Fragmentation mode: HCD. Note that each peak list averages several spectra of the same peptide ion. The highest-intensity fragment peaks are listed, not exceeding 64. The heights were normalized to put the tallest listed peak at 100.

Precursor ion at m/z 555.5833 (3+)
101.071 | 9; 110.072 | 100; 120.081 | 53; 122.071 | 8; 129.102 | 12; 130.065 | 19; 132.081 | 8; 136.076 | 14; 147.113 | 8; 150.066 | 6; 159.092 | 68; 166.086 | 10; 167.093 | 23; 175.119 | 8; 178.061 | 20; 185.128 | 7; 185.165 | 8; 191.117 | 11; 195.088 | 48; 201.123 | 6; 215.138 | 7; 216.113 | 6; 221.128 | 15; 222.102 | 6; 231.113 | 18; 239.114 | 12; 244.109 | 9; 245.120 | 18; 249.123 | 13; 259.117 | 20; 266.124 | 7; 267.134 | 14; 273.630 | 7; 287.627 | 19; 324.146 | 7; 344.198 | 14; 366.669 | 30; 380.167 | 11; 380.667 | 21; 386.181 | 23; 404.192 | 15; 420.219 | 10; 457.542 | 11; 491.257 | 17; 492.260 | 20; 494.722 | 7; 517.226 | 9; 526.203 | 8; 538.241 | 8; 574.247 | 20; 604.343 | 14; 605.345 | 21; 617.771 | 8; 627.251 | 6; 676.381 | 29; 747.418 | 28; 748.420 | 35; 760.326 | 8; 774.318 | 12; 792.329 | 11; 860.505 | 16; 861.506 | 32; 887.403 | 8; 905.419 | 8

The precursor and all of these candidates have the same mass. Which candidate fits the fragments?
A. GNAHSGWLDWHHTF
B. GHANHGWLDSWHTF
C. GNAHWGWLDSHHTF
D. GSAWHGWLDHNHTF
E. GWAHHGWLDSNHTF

(B)
Count of matched b and y ions: 4 for A, 16 for B, 4 for C, 4 for D and 5 for E.

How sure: 99%
Explained peaks: immonium H = 110.07 | immonium F = 120.08 | immonium W = 159.09 | y_1 = 166.09 | a_2 = 167.09 | b_2 = 195.09 | int GW-CO = 216.11 | int HT = 239.11 | int GW = 244.11 | y_2-H2O = 249.12 | b_5 2+ = 259.12 | b_3 = 266.12 | y_2 = 267.13 | b_6 2+ = 287.63 | int WH = 324.15 | b_4 = 380.17 | b_7 2+ = 380.67 | y_3-H2O = 386.18 | y_3 = 404.19 | b_9 2+ = 494.72 | b_5 = 517.23 | int DSWH = 526.20 | b_10 2+ = 538.24 | b_6 = 574.25 | b_7 = 760.33 | y_6-H2O = 774.32 | y_6 = 792.33 | y_7-H2O = 887.40 | y_7 = 905.42